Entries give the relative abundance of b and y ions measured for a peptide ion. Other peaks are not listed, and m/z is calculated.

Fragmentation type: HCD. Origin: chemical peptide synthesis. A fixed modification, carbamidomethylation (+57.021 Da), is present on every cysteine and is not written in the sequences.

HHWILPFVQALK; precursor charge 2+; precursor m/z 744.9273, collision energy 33
147.113	29	y1
260.197	27	y2
275.125	100	b2
331.234	12	y3
392.716	9	b6^2+
459.293	14	y4
461.204	12	b3
466.250	5	b7^2+
558.361	7	y5
574.288	9	b4
676.398	15	y11^2+
687.373	26	b5
802.482	55	y7
915.566	26	y8
931.494	11	b7
1028.650	22	y9
1030.562	10	b8
1214.730	33	y10
1229.658	4	b10

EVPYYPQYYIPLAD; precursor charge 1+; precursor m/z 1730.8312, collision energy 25
415.219	16	y4
489.234	6	b4
652.298	21	b5
877.409	6	b7
1040.472	20	b8
1079.541	53	y9
1203.536	40	b9
1242.604	9	y10
1316.620	100	b10
1502.720	20	y12
1526.757	6	b12
1597.794	7	b13

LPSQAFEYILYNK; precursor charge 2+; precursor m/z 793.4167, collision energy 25
211.144	13	b2
261.156	33	y2
424.219	21	y3
426.235	14	b4
497.272	14	b5
537.303	22	y4
644.340	12	b6
736.875	100	y12^2+
773.383	11	b7
813.451	15	y6
942.493	15	y7
1049.530	18	b9
1089.562	24	y8
1160.599	24	y9
1375.689	30	y11

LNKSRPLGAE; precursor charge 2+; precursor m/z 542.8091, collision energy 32
148.060	27	y1
219.098	8	y2
228.134	20	b2
276.119	4	y3
348.711	1	b6^2+
356.229	2	b3
389.203	1	y4
405.253	4	b7^2+
429.246	41	y8^2+
433.764	4	b8^2+
443.261	3	b4
486.256	85	y5
599.362	12	b5
642.357	15	y6
696.415	3	b6
729.389	100	y7
809.499	6	b7
857.484	71	y8
866.521	6	b8
937.558	8	b9
971.527	16	y9

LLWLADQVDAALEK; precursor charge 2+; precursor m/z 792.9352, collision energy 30
147.113	12	y1
227.175	25	b2
276.155	7	y2
389.239	11	y3
413.255	62	b3
460.277	14	y4
526.339	13	b4
531.314	16	y5
597.376	4	b5
646.341	23	y6
679.851	11	y12^2+
745.409	15	y7
873.468	19	y8
988.495	49	y9
1059.532	100	y10
1172.616	46	y11
1358.695	20	y12

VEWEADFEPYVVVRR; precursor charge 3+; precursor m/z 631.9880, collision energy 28
175.119	3	y1
229.118	27	b2
415.198	5	b3
444.774	9	y7^2+
509.296	5	y8^2+
582.830	27	y9^2+
640.343	23	y10^2+
675.862	66	y11^2+
740.383	48	y12^2+
833.423	100	y13^2+
888.541	2	y7
897.944	12	y14^2+

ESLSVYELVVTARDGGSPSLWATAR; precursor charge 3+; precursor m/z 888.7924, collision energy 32
175.119	8	y1
217.082	9	b2
330.166	3	b3
417.198	4	b4
418.241	2	y4
451.248	2	y8^2+
604.320	3	y5
687.350	3	y13^2+
717.404	1	y6
722.868	8	y14^2+
773.392	18	y15^2+
804.436	2	y7
822.926	29	y16^2+
872.460	32	y17^2+
901.489	7	y8
929.003	34	y18^2+
988.521	1	y9
993.524	34	y19^2+
1075.055	100	y20^2+
1102.564	10	y11
1124.590	26	y21^2+
1168.106	33	y22^2+
1217.591	3	y12
1224.648	6	y23^2+

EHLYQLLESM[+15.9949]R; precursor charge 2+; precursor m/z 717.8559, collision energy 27
175.119	6	y1
267.109	100	b2
322.154	2	y2
380.193	80	b3
409.186	21	y3
538.229	27	y4
543.256	15	b4
584.805	2	y9^2+
651.313	35	y5
653.335	32	y10^2+
671.315	14	b5
764.397	33	y6
784.399	14	b6
892.456	41	y7
897.483	9	b7
1026.526	6	b8
1055.519	69	y8
1168.603	54	y9

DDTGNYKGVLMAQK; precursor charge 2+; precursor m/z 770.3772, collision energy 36
147.113	91	y1
231.061	66	b2
275.171	36	y2
332.109	13	b3
346.208	81	y3
389.130	8	b4
437.763	9	y8^2+
477.249	51	y4
503.173	31	b5
590.333	48	y5
655.350	15	y12^2+
666.237	31	b6
689.401	10	y6
746.423	100	y7
851.353	34	b8
874.518	42	y8
950.421	59	b9
1037.581	25	y9
1063.505	42	b10

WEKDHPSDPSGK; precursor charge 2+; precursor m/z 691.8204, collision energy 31
147.113	3	y1
204.134	11	y2
291.166	6	y3
316.129	6	b2
388.219	100	y4
412.698	1	y8^2+
444.224	1	b3
503.246	2	y5
534.259	13	y10^2+
559.251	10	b4
590.278	4	y6
598.781	5	y11^2+
687.331	34	y7
696.310	20	b5
824.390	10	y8
880.395	1	b7
939.417	8	y9
995.422	52	b8
1067.512	7	y10
1179.506	2	b10
1196.554	1	y11
1236.528	2	b11

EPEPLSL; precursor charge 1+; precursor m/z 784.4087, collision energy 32
132.102	2	y1
219.134	23	y2
227.103	99	b2
332.218	9	y3
356.145	9	b3
429.271	100	y4
453.198	4	b4
558.313	5	y5
566.282	6	b5
655.366	4	y6

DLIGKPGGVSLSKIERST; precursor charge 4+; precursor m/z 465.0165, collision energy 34
120.066	5	y1
229.118	20	b2
363.199	3	y3
367.214	3	y6^2+
410.730	4	y7^2+
444.249	22	y13^3+
467.272	2	y8^2+
486.947	6	y14^3+
492.241	8	y4
505.954	6	y15^3+
510.788	5	y9^2+
543.649	14	y16^3+
560.322	1	y10^2+
562.819	2	b12^2+
588.833	5	y11^2+
605.325	13	y5
617.344	13	y12^2+
665.870	100	y13^2+
729.917	2	y14^2+
733.420	4	y6
758.428	7	y15^2+
820.452	9	y7
933.536	3	y8
1020.568	6	y9

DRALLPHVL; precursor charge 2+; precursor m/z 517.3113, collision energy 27
231.170	6	y2
333.700	7	b6^2+
368.229	2	y3
402.230	100	b7^2+
451.764	50	b8^2+
456.257	1	b4
459.798	8	y8^2+
465.282	10	y4
569.341	23	b5
666.393	6	b6
803.452	12	b7

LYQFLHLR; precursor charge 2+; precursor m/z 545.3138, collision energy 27
175.119	10	y1
277.155	26	b2
288.203	14	y2
405.213	21	b3
407.240	33	y6^2+
425.262	31	y3
488.772	49	y7^2+
538.346	29	y4
552.282	8	b4
665.366	3	b5
685.414	78	y5
802.425	5	b6
813.473	100	y6
915.509	4	b7
976.536	16	y7